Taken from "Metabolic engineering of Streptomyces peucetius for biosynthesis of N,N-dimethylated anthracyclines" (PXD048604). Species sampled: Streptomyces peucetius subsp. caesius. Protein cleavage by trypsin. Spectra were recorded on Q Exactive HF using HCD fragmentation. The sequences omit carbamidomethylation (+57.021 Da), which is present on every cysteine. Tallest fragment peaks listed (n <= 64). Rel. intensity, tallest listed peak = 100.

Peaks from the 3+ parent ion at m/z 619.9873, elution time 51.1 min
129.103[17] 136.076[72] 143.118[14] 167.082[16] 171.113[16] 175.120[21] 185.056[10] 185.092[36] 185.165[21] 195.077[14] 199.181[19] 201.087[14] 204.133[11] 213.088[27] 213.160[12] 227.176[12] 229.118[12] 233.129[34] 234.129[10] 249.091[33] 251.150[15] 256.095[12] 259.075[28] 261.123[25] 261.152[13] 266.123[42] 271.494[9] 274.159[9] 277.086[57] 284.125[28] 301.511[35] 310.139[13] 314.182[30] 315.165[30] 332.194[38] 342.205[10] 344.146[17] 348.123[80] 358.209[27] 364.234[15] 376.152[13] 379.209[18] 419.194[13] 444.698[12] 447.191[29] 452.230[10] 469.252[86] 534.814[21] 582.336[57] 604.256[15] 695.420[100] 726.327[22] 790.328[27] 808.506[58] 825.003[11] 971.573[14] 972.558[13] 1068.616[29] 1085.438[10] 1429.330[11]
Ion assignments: y2 = 204.133, y3 = 332.194, y4 = 469.252, y5 = 582.336, y6 = 695.420, y7 = 808.506, y8 = 971.573, y9 = 1068.616, y9(2+) = 534.814, b2 = 277.086, b3 = 348.123, b4 = 447.191, b7 = 790.328, y1-H2O = 129.103, y3-H2O = 314.182, y3-NH3 = 315.165, y4-NH3 = 452.230, b2-CH4SO = 213.088, b2-H2O = 259.075, b3-CH4SO = 284.125, b7-CH4SO = 726.327, a2 = 249.091, a4 = 419.194, AV-CO internal = 143.118, AV internal = 171.113, VL-CO internal = 185.165, IL-CO internal = 199.181, EA internal = 201.087, VL internal = 213.160, IL internal = 227.176, LD internal = 229.118, PY-CO internal = 233.129, IH internal = 251.150, PY internal = 261.123, HQ internal = 266.123, LDD internal = 344.146, LIH internal = 364.234, DPY internal = 376.152, IHQ internal = 379.209, imm(Y) = 136.076
Best hit: M(ox)EAVLDDPYILIHQGK (prob. 0.99)
PTMs: oxidation on M1 | Monoisotopic mass: 1856.9342 Da | Share of listed intensity explained: 80% | Bond coverage: 11 of 15 | From protein: Chaperonin GroEL (groL, A0ABY6IDB0) | Location: 209-224